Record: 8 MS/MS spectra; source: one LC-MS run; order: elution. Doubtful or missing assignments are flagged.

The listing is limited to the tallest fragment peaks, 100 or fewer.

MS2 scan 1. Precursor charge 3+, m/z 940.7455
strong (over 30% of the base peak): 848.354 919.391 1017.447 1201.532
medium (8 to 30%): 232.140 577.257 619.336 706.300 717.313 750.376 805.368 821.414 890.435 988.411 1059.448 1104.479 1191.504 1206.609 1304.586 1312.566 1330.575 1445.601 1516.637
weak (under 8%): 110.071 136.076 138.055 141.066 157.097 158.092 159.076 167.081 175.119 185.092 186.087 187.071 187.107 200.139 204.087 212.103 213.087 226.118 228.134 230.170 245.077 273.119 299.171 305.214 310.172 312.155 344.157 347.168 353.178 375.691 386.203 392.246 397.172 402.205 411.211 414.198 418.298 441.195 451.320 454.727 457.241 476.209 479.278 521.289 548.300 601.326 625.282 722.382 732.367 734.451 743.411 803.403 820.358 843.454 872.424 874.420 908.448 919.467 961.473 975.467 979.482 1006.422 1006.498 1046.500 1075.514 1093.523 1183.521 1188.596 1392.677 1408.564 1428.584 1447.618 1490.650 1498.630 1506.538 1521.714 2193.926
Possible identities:
  (+304.21)-SSS(+79.97)AMASANLADEPSPDVETEDGR | 95%
  (+304.21)-SS(+79.97)SAMASANLADEPSPDVETEDGR | 5%
Localization is not certain.
Mods: a TMTpro tag on the N-terminus and phosphorylation on S3; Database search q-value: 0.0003
Peak labels for the first candidate: 141.066 -> internal AS-H2O, 157.097 -> internal PS-CO, 158.092 -> y1-NH3, 159.076 -> internal AS, 167.081 -> internal PS-H2O, 175.119 -> y1, 185.092 -> internal PS, 186.087 -> internal AN, 187.071 -> internal AD, 200.139 -> internal NL-CO, 213.087 -> internal PD, 228.134 -> internal NL, 232.140 -> y2, 245.077 -> internal DE, 273.119 -> internal SAN, 299.171 -> internal ANL, 305.214 -> tag ion, 312.155 -> internal PDV, 344.157 -> internal ASAN, 347.168 -> y3, 386.203 -> internal SANL, 392.246 -> b1, 397.172 -> internal PSPD, 414.198 -> internal NLAD, 441.195 -> internal PDVE, 476.209 -> y4, 479.278 -> b2, 548.300 -> b3-H3PO4, 577.257 -> y5, 619.336 -> b4-H3PO4, 625.282 -> internal PSPDVE, 706.300 -> y6, 717.313 -> b4, 750.376 -> b5-H3PO4, 805.368 -> y7, 820.358 -> a5, 821.414 -> b6-H3PO4, 848.354 -> b5, 908.448 -> b7-H3PO4, 919.391 -> b6, 979.482 -> b8-H3PO4, 988.411 -> b7-H2O, 1006.422 -> b7, 1017.447 -> y9, 1059.448 -> b8-H2O, 1093.523 -> b9-H3PO4, 1104.479 -> y10, 1183.521 -> y11-H2O, 1191.504 -> b9, 1201.532 -> y11, 1206.609 -> b10-H3PO4, 1304.586 -> b10, 1312.566 -> y12-H2O, 1330.575 -> y12, 1392.677 -> b12-H3PO4, 1428.584 -> y13-NH3, 1445.601 -> y13, 1490.650 -> b12, 1498.630 -> y14-H2O, 1516.637 -> y14, 1521.714 -> b13-H3PO4

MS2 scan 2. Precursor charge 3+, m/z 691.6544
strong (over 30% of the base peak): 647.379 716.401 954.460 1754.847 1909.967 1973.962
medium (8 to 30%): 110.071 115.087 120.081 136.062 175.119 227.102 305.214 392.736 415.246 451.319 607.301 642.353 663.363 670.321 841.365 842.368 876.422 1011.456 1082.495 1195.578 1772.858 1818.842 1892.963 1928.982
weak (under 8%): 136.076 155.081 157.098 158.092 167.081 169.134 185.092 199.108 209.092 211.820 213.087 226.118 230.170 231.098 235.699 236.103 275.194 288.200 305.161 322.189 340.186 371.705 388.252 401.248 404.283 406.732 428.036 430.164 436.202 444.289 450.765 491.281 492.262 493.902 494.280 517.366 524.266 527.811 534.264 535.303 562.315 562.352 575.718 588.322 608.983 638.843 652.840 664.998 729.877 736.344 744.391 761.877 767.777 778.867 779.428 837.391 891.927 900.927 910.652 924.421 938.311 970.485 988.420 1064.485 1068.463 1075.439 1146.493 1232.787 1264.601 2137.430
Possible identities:
  (+304.21)-RADS(+79.97)LASSTEM(+15.99)AMFR | 99%
Mods: a TMTpro tag on the N-terminus, phosphorylation on S4 and oxidation on M11; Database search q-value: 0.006
Peak labels: 120.081 -> imm(F), 158.092 -> y1-NH3, 175.119 -> y1, 305.161 -> y2-NH3, 305.214 -> tag ion, 322.189 -> y2, 415.246 -> b5-H3PO4 2+, 436.202 -> y3-NH3, 450.765 -> b6-H3PO4 2+, 494.280 -> b7-H3PO4 2+, 524.266 -> y4, 534.264 -> b7-H2O 2+, 588.322 -> b9-H3PO4 2+, 607.301 -> y5-CH4SO, 647.379 -> b3, 652.840 -> b10-H3PO4 2+, 670.321 -> p-CH4SO 3+, 716.401 -> b4-H3PO4, 736.344 -> y6-CH4SO, 761.877 -> b12-H3PO4 2+, 837.391 -> y7-CH4SO, 900.927 -> b14-H3PO4 2+, 924.421 -> y8-CH4SO, 988.420 -> y8, 1011.456 -> y9-CH4SO, 1075.439 -> y9, 1082.495 -> y10-CH4SO, 1146.493 -> y10, 1195.578 -> y11-CH4SO

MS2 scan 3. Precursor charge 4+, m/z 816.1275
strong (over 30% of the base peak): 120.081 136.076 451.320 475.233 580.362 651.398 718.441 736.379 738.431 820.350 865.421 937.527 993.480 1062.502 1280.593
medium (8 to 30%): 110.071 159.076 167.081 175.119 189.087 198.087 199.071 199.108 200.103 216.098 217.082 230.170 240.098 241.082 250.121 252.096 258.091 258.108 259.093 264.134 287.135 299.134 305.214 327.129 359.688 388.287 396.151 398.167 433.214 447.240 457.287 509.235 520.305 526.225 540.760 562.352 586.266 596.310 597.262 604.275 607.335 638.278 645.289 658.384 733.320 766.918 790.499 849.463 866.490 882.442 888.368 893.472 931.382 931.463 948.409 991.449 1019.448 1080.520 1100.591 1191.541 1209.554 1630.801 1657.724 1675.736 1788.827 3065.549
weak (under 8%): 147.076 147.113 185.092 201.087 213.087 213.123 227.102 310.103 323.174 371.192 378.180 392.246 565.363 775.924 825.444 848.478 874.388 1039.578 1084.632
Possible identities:
  (+304.21)-SQSEEQSEASS(+79.97)EQLEQYAQSAEK(+304.21) | 80%
  (+304.21)-SQSEEQSEAS(+79.97)SEQLEQYAQSAEK(+304.21) | 20%
Localization is not certain.
Peak labels for the first candidate: 136.076 -> imm(Y), 159.076 -> internal AS, 189.087 -> internal SE-CO, 198.087 -> internal QS-H2O, 199.071 -> internal SE-H2O, 200.103 -> internal AQ, 201.087 -> internal EA, 216.098 -> internal QS, 217.082 -> internal SE, 240.098 -> internal EQ-H2O, 241.082 -> internal EE-H2O, 258.108 -> internal EQ, 259.093 -> internal EE, 287.135 -> internal AQS, 305.214 -> tag ion, 371.192 -> internal EQL, 392.246 -> b1, 451.320 -> y1, 520.305 -> b2, 562.352 -> y2-H2O, 580.362 -> y2, 607.335 -> b3, 651.398 -> y3, 736.379 -> b4, 738.431 -> y4, 848.478 -> y5-H2O, 849.463 -> y5-NH3, 865.421 -> b5, 866.490 -> y5, 937.527 -> y6, 991.449 -> y14 2+, 993.480 -> b6, 1062.502 -> b7-H2O, 1080.520 -> b7, 1100.591 -> y7, 1191.541 -> b8-H2O, 1209.554 -> b8, 1280.593 -> b9

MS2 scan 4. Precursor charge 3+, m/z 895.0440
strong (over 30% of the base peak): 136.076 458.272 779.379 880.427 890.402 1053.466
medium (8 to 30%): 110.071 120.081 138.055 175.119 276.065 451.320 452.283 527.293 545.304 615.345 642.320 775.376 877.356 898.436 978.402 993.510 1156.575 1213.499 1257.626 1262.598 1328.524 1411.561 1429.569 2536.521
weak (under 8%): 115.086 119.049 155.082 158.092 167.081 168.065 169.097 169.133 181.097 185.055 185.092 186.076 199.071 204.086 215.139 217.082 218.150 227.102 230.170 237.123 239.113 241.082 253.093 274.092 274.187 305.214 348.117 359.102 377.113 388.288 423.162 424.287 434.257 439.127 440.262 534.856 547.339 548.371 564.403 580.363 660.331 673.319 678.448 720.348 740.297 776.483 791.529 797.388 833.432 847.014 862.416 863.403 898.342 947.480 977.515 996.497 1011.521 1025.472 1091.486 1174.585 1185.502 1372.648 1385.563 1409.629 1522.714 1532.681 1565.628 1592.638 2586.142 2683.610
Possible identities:
  (+304.21)-FYC(+57.02)DYC(+57.02)DTYLTHDS(+79.97)PSVR | 99%
Mods: a TMTpro tag on the N-terminus, carbamidomethylation on C3, carbamidomethylation on C6 and phosphorylation on S14
Peak labels: 110.071 -> imm(H), 120.081 -> imm(F), 136.076 -> imm(Y), 158.092 -> y1-NH3, 167.081 -> internal PS-H2O, 175.119 -> y1, 185.092 -> internal PS, 199.071 -> internal DT-H2O, 215.139 -> internal LT, 217.082 -> internal DT, 239.113 -> internal TH, 253.093 -> internal HD, 274.187 -> y2, 276.065 -> internal C(+57.02)D, 305.214 -> tag ion, 359.102 -> internal C(+57.02)DT-H2O, 377.113 -> internal C(+57.02)DT, 424.287 -> a1, 439.127 -> internal YC(+57.02)D, 440.262 -> y4-H2O, 452.283 -> b1, 458.272 -> y4, 527.293 -> y5-H3PO4, 615.345 -> b2, 642.320 -> y6-H3PO4, 740.297 -> y6, 775.376 -> b3, 779.379 -> y7-H3PO4, 877.356 -> y7, 880.427 -> y8-H3PO4, 890.402 -> b4, 978.402 -> y8, 993.510 -> y9-H3PO4, 1025.472 -> a5, 1053.466 -> b5, 1091.486 -> y9, 1156.575 -> y10-H3PO4, 1185.502 -> a6, 1213.499 -> b6, 1257.626 -> y11-H3PO4, 1328.524 -> b7, 1372.648 -> y12-H3PO4, 1411.561 -> b8-H2O, 1429.569 -> b8, 1532.681 -> y13-H3PO4, 1592.638 -> b9

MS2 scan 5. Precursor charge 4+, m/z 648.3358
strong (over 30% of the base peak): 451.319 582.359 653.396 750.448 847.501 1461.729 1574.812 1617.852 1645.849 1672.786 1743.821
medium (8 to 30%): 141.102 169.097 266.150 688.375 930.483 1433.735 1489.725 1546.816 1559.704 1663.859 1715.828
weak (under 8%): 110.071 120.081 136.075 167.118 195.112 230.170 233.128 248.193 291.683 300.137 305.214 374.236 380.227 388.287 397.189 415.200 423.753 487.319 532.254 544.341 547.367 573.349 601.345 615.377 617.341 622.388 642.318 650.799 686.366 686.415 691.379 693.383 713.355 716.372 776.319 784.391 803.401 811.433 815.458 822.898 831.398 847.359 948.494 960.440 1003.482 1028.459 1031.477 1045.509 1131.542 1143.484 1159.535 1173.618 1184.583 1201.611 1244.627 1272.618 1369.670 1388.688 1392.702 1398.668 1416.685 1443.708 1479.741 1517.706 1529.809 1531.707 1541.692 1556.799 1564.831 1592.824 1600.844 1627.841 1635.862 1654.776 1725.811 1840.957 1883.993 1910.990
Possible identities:
  (+304.21)-S(+79.97)IGAAEDDRPYLAPPAMK(+304.21) | 99%
Mods: a TMTpro tag on the N-terminus, phosphorylation on S1 and a TMTpro tag on K18; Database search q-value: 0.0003
Peak labels: 136.075 -> imm(Y), 141.102 -> internal AP-CO, 167.118 -> internal PP-CO, 169.097 -> internal AP, 195.112 -> internal PP, 266.150 -> internal APP, 291.683 -> y2 2+, 300.137 -> internal PAM, 305.214 -> tag ion, 397.189 -> internal PPAM, 451.319 -> y1, 487.319 -> b2-H3PO4, 532.254 -> internal DRPY, 544.341 -> b3-H3PO4, 582.359 -> y2, 615.377 -> b4-H3PO4, 642.318 -> b3, 653.396 -> y3, 686.415 -> b5-H3PO4, 713.355 -> b4, 750.448 -> y4, 784.391 -> b5, 815.458 -> b6-H3PO4, 847.501 -> y5, 930.483 -> b7-H3PO4, 1028.459 -> b7, 1045.509 -> b8-H3PO4, 1143.484 -> b8, 1201.611 -> b9-H3PO4, 1461.729 -> b11-H3PO4, 1531.707 -> a11, 1541.692 -> b11-H2O, 1559.704 -> b11, 1574.812 -> b12-H3PO4, 1645.849 -> b13-H3PO4, 1654.776 -> b12-H2O, 1672.786 -> b12, 1715.828 -> a13, 1725.811 -> b13-H2O, 1743.821 -> b13, 1910.990 -> b16-H3PO4

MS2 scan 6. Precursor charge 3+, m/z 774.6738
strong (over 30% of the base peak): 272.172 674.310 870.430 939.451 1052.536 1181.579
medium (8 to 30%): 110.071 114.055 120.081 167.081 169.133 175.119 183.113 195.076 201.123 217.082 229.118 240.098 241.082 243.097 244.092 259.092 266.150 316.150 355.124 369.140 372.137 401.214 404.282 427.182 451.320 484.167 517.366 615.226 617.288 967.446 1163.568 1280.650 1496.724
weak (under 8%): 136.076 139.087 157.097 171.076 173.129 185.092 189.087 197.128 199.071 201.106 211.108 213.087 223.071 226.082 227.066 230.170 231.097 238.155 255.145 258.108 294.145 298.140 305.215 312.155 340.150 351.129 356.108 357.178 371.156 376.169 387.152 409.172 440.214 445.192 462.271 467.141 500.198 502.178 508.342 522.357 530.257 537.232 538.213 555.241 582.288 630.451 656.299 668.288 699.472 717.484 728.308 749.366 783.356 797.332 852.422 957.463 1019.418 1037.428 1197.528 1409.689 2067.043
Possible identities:
  (+42.01)-AEEQDLSEVELS(+79.97)PVGSEEPR | 99%
Mods: acetylation on the N-terminus and phosphorylation on S12; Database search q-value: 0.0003
Peak labels: 114.055 -> b1, 157.097 -> internal VG, 169.133 -> internal PV-CO, 173.129 -> internal LS-CO, 175.119 -> y1, 183.113 -> internal LS-H2O, 189.087 -> internal SE-CO, 197.128 -> internal PV, 199.071 -> internal SE-H2O, 201.123 -> internal LS, 217.082 -> internal SE, 229.118 -> internal DL, 231.097 -> internal EE-CO, 240.098 -> internal EQ-H2O, 241.082 -> internal EE-H2O, 243.097 -> b2, 244.092 -> internal QD, 255.145 -> y2-NH3, 258.108 -> internal EQ, 259.092 -> internal EE, 272.172 -> y2, 298.140 -> internal DLS-H2O, 316.150 -> internal DLS, 357.178 -> internal QDL, 369.140 -> internal EEQ-H2O, 372.137 -> b3, 387.152 -> internal EEQ, 401.214 -> y3, 445.192 -> internal DLSE, 500.198 -> b4, 502.178 -> internal EEQD, 530.257 -> y4, 615.226 -> b5, 617.288 -> y5, 656.299 -> y6-H2O, 674.310 -> y6, 728.308 -> b6, 797.332 -> b7-H2O, 852.422 -> y8-H2O, 870.430 -> y8, 939.451 -> y9-H3PO4, 1019.418 -> y9-H2O, 1037.428 -> y9, 1052.536 -> y10-H3PO4, 1181.579 -> y11-H3PO4, 1280.650 -> y12-H3PO4, 1409.689 -> y13-H3PO4, 1496.724 -> y14-H3PO4

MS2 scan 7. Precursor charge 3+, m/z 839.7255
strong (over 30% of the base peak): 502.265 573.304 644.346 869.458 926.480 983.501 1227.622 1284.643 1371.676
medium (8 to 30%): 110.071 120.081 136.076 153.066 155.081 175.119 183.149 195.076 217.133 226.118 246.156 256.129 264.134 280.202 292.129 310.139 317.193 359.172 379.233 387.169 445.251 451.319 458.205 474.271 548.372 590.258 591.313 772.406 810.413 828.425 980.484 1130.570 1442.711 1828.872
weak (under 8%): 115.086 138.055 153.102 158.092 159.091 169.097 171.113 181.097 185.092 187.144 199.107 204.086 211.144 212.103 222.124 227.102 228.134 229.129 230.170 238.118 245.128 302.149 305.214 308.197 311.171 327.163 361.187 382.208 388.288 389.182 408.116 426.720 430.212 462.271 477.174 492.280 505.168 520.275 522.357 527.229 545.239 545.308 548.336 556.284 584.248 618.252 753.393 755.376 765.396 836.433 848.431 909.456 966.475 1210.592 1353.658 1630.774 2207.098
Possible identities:
  (+42.01)-ST(+79.97)PPLAPTGMASGPFGGPQAQQAAR | 85%
  (+42.01)-S(+79.97)TPPLAPTGMASGPFGGPQAQQAAR | 10%
Localization is not certain.
Mods: acetylation on the N-terminus and phosphorylation on T2; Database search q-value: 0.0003
Peak labels for the first candidate: 120.081 -> imm(F), 155.081 -> internal GP, 158.092 -> y1-NH3, 169.097 -> internal AP, 171.113 -> internal PT-CO, 175.119 -> y1, 181.097 -> internal PT-H2O, 183.149 -> internal PL-CO, 199.107 -> internal PT, 211.144 -> internal PL, 212.103 -> internal GGP, 217.133 -> internal PF-CO, 226.118 -> internal PQ, 229.129 -> y2-NH3, 238.118 -> internal PTG-H2O, 245.128 -> internal PF, 246.156 -> y2, 256.129 -> internal PTG, 302.149 -> internal GPF, 308.197 -> internal PPL, 310.139 -> b3-H3PO4, 317.193 -> y3, 327.163 -> internal APTG, 359.172 -> internal GPFG, 379.233 -> internal PPLA, 387.169 -> internal PTGM, 389.182 -> internal SGPF, 408.116 -> b3, 426.720 -> y8-NH3 2+, 445.251 -> y4, 458.205 -> internal PTGMA, 477.174 -> a4, 505.168 -> b4, 520.275 -> b5-H3PO4, 545.239 -> internal PTGMAS, 556.284 -> y5-NH3, 573.304 -> y5, 590.258 -> a5, 591.313 -> b6-H3PO4, 618.252 -> b5, 644.346 -> y6, 755.376 -> y7-NH3, 772.406 -> y7, 869.458 -> y8, 909.456 -> y9-NH3, 926.480 -> y9, 966.475 -> y10-NH3, 983.501 -> y10, 1130.570 -> y11, 1210.592 -> y12-NH3, 1227.622 -> y12, 1284.643 -> y13, 1353.658 -> y14-H2O, 1371.676 -> y14, 1442.711 -> y15, 1630.774 -> y17, 1828.872 -> y19, 2207.098 -> y23

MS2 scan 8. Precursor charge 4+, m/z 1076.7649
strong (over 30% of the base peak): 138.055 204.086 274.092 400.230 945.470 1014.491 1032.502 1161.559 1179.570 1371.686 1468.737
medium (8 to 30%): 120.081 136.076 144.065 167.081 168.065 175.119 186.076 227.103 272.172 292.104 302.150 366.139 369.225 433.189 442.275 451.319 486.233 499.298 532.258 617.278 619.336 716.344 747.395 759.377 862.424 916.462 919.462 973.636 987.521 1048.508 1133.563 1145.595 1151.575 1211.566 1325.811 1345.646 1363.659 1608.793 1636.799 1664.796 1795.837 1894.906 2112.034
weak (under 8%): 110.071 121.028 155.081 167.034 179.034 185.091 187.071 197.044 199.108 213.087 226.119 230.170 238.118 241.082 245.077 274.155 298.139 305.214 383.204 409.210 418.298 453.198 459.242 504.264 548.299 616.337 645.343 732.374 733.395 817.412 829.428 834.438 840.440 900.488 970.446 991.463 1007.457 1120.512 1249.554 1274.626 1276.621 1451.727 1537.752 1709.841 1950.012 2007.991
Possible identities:
  (+304.21)-HSSSGGQSFPSPGFMVISPSAFTAS(+79.97)PPEGTSSSNIVPQR | 98%
Mods: a TMTpro tag on the N-terminus and phosphorylation on S25
Peak labels: 110.071 -> imm(H), 120.081 -> imm(F), 155.081 -> internal PG, 167.081 -> internal PS-H2O, 175.119 -> y1, 185.091 -> internal PS, 187.071 -> internal EG, 199.108 -> internal PE-CO, 226.119 -> internal PQ, 227.103 -> internal PE, 302.150 -> internal PGF, 305.214 -> tag ion, 383.204 -> y3-NH3, 400.230 -> y3, 409.210 -> b6 2+, 433.189 -> internal PGFM, 442.275 -> b1, 486.233 -> internal PSPGF, 499.298 -> y4, 532.258 -> internal PGFMV, 616.337 -> b3, 617.278 -> internal PSPGFM, 645.343 -> internal PGFMVI, 817.412 -> b6, 900.488 -> y8, 945.470 -> b7, 987.521 -> y9, 1014.491 -> b8-H2O, 1032.502 -> b8, 1145.595 -> y11, 1151.575 -> a9, 1161.559 -> b9-H2O, 1179.570 -> b9, 1274.626 -> y12, 1276.621 -> b10, 1345.646 -> b11-H2O, 1363.659 -> b11, 1371.686 -> y13, 1468.737 -> y14, 1537.752 -> y15-H3PO4, 1608.793 -> y16-H3PO4, 1636.799 -> a14, 1664.796 -> b14, 1709.841 -> y17-H3PO4, 1795.837 -> b15, 1894.906 -> b16, 2007.991 -> b17, 2112.034 -> y21-H3PO4

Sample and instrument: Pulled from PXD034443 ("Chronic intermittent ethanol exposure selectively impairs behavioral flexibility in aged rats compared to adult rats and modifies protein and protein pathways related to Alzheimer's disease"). Taxon: Rattus norvegicus. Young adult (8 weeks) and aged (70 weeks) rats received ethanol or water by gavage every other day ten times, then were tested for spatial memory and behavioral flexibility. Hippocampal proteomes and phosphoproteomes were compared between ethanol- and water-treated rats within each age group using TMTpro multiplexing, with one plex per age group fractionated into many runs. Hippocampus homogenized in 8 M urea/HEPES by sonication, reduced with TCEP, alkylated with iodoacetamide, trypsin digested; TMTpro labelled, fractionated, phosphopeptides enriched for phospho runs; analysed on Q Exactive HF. Protease used: trypsin. Measured on Q Exactive HF.